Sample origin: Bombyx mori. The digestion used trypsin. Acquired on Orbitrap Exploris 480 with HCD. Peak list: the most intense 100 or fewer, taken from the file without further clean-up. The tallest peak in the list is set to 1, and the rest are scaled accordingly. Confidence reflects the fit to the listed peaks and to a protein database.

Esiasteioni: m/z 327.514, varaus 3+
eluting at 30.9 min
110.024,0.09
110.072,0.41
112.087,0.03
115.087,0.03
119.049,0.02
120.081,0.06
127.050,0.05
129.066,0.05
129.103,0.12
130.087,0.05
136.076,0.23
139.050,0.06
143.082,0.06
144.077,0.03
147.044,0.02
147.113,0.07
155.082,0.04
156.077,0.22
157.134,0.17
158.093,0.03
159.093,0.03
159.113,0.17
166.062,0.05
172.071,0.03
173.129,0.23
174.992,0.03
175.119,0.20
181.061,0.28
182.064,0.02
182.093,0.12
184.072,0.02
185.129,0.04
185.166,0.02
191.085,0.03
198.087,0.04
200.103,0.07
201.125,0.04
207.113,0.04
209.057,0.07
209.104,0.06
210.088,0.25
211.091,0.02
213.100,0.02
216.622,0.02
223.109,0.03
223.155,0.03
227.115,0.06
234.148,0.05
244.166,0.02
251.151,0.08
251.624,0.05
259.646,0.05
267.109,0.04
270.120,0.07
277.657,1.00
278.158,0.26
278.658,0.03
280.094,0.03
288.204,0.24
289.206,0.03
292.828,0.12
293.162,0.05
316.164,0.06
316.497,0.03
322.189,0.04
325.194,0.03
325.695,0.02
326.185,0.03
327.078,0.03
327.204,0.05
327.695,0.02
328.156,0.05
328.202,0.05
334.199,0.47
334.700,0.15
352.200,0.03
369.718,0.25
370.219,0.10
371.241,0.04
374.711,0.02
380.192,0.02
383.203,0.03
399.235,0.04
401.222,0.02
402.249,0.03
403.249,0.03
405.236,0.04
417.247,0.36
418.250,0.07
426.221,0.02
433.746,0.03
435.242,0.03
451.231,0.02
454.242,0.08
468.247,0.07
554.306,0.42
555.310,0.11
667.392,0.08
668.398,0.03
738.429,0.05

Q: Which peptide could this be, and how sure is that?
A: NGAALHEIR (very strong)

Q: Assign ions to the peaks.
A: 110.072 (immonium H); 112.087 (immonium R-NH3); 115.087 (internal AA-CO); 129.066 (internal GA); 143.082 (internal AA); 144.077 (a2); 157.134 (internal AL-CO); 158.093 (y1-NH3); 172.071 (b2); 175.119 (y1); 185.129 (internal AL); 200.103 (internal GAA); 223.155 (internal LH-CO); 251.151 (internal LH); 267.109 (internal HE); 277.657 (y4++); 278.158 (y4++ 13C); 278.658 (y4++ 13C2); 288.204 (y2); 289.206 (y2 13C); 322.189 (internal ALH); 325.194 (y5-H2O++); 325.695 (y5-H2O++ 13C); 334.199 (y5++); 334.700 (y5++ 13C); 369.718 (y6++); 370.219 (y6++ 13C); 380.192 (internal LHE); 399.235 (y3-H2O); 405.236 (y7++); 417.247 (y3); 418.250 (y3 13C); 433.746 (y8++); 451.231 (internal ALHE); 554.306 (y4); 555.310 (y4 13C); 667.392 (y5); 668.398 (y5 13C); 738.429 (y6)

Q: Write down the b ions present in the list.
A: b2.

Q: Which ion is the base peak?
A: m/z 277.657 is labelled y4++, which refers to the last 4 residues (HEIR), charge 2+.